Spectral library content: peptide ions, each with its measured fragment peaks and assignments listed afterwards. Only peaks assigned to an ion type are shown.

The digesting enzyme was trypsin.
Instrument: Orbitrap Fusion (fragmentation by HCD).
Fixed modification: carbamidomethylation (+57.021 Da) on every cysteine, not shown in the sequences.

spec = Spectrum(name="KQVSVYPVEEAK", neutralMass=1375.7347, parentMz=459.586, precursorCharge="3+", ms2={705.392: (80, "b6"), 688.368: (25, "b6-NH3"), 672.356: (398, "y6"), 575.304: (135, "y5"), 542.330: (369, "b5"), 526.251: (46, "int. PVEEA"), 524.319: (92, "b5-H2O"), 514.335: (36, "a5"), 476.235: (114, "y4"), 455.214: (87, "int. PVEE"), 443.262: (66, "b4"), 425.251: (45, "b4-H2O"), 356.229: (44, "b3"), 347.193: (46, "y3"), 336.682: (156, "y6²⁺"), 330.130: (27, "int. EEA"), 329.182: (54, "y3-H2O"), 326.171: (60, "int. PVE"), 257.161: (30, "b2"), 240.134: (34, "b2-NH3"), 229.118: (33, "int. VE"), 228.134: (25, "int. QV"), 218.150: (128, "y2"), 201.123: (69, "y2-NH3"), 200.139: (33, "y2-H2O"), 197.128: (81, "int. PV"), 169.133: (125, "int. PV-CO"), 147.113: (123, "y1"), 136.076: (999, "Imm-Y"), 130.086: (79, "y1-NH3"), 129.102: (165, "y1-H2O"), 120.081: (90, "b2-H2O²⁺")})
Certainty: high, 99%

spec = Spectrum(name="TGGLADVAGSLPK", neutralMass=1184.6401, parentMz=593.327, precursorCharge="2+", ms2={857.472: (999, "y9"), 786.435: (578, "y8"), 572.340: (388, "y6"), 244.165: (775, "y2"), 216.098: (941, "b3"), 159.076: (386, "b2"), 147.112: (814, "y1"), 130.086: (405, "y1-NH3"), 129.102: (941, "y1-H2O")})
Certainty: high, 99%

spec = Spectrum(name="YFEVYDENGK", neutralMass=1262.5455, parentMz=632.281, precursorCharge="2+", ms2={953.417: (230, "y8"), 824.376: (196, "y7"), 725.309: (266, "y6"), 562.247: (97, "y5"), 440.181: (188, "b3"), 318.177: (113, "y3"), 311.139: (375, "b2"), 283.144: (895, "a2"), 204.134: (92, "y2"), 147.113: (452, "y1"), 136.076: (999, "Imm-Y"), 130.086: (226, "y1-NH3"), 129.102: (647, "y1-H2O"), 120.081: (440, "Imm-F")})
Certainty: high, 99%

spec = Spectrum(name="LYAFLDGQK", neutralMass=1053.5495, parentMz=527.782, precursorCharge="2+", ms2={941.471: (173, "y8"), 778.408: (695, "y7"), 707.371: (218, "y6"), 560.303: (130, "y5"), 447.220: (111, "y4"), 348.192: (90, "b3"), 332.193: (192, "y3"), 277.155: (346, "b2"), 249.160: (999, "a2"), 235.107: (44, "int. YA"), 229.118: (48, "int. LD"), 219.113: (39, "int. AF"), 207.113: (58, "int. YA-CO"), 201.123: (103, "int. LD-CO"), 191.118: (42, "int. AF-CO"), 147.113: (92, "y1"), 136.076: (997, "Imm-Y"), 130.086: (40, "y1-NH3"), 129.102: (215, "y1-H2O"), 120.081: (421, "Imm-F")})
Certainty: high, 99%